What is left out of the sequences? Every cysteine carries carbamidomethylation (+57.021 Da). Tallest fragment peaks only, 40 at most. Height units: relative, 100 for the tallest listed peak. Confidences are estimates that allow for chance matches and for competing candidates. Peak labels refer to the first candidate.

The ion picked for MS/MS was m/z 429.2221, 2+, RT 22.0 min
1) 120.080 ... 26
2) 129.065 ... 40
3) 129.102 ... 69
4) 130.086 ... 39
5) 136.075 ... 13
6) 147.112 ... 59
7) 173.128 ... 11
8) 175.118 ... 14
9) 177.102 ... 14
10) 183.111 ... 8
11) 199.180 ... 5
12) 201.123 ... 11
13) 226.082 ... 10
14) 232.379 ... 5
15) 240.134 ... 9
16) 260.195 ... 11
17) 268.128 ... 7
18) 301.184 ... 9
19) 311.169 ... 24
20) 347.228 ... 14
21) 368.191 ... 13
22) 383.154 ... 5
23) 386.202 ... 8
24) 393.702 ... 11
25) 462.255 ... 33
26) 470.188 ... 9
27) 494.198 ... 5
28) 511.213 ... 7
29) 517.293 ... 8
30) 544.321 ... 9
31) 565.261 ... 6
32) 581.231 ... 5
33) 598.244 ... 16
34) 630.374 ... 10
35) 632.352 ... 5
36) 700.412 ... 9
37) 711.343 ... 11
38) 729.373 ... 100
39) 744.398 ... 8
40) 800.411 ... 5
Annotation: {"b(2)": 129.065, "y(1)-H2O": 129.102, "y(1)-NH3": 130.086, "y(1)": 147.112, "int SI-CO": 173.128, "int SI-H2O": 183.111, "int SI": 201.123, "b(3)": 226.082, "y(2)": 260.195, "int D[-18.0106]GL": 268.128, "y(3)": 347.228, "int D[-18.0106]GLD": 383.154, "y(4)": 462.255, "b(6)": 511.213, "b(7)": 598.244, "y(6)": 632.352, "y(7)": 729.373, "y(8)": 800.411}
Top hit: GAD[-18.0106]GLDSIK, high
Mods: dehydration on D3
Elemental formula: C36H60N10O14
Mass error: +0.7 ppm
Backbone bonds with an ion: 7 of 8
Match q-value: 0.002
Protein: FACT complex subunit spt-16 (spt-16, Q9N5R9)
Location: 27-35

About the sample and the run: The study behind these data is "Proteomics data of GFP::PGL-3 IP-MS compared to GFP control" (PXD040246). Sample species: Caenorhabditis elegans. Sample conditions: material: embryos; treatment: heat stress (26 °C); extract: GFP-Trap immunoprecipitation. The protease used was trypsin. The instrument in this experiment was Orbitrap Exploris 480; ions were fragmented by HCD.